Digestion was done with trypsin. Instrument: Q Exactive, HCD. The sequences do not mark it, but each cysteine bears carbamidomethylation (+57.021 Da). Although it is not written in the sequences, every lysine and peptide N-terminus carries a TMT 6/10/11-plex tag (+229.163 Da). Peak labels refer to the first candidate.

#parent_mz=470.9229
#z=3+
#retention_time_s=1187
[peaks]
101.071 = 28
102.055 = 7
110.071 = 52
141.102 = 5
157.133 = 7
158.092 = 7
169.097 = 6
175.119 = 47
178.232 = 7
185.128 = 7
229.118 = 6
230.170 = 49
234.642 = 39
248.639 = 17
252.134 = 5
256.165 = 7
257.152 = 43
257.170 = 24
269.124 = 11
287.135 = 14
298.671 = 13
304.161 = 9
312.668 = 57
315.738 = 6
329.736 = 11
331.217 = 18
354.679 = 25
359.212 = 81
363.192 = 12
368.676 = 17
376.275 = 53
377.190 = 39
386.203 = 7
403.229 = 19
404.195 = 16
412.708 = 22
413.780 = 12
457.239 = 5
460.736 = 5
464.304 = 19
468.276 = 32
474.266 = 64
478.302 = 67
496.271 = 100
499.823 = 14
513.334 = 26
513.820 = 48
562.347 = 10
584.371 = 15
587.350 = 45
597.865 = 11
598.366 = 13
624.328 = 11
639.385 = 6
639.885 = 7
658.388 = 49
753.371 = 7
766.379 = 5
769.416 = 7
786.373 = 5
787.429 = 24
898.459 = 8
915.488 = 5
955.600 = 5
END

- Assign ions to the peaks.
  y1 +R = 175.119, y2 +E = 304.161, y3 +V = 403.229, y4 +A = 474.266, y5 +L = 587.350, y6 +A = 658.388, y7 +E = 787.429, y8 +Q = 915.488, b1 +E = 359.212, b2 +H = 496.271, b2++ = 248.639, b3 +Q = 624.328, b3++ = 312.668, b4 +E = 753.371, b4++ = 377.190, b5++ +A = 412.708, y1-NH3 = 158.092, y2-NH3 = 287.135, y3-NH3 = 386.203, y4-NH3 = 457.239, y7-H2O = 769.416, y8-NH3 = 898.459, b4-NH3++ = 368.676, b5-NH3++ = 404.195, b6-NH3++ = 460.736, a1 = 331.217, a2 = 468.276, AL-CO internal = 157.133, AL internal = 185.128, VE internal = 229.118, ALA internal = 256.165, immonium Q = 101.071, immonium E = 102.055, immonium H = 110.071, tag ion = 230.170

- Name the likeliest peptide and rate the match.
  EHQEALAVER (0.99)

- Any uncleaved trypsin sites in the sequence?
  No missed cleavages.

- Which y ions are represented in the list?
  y1, y2, y3, y4, y5, y6, y7 and y8.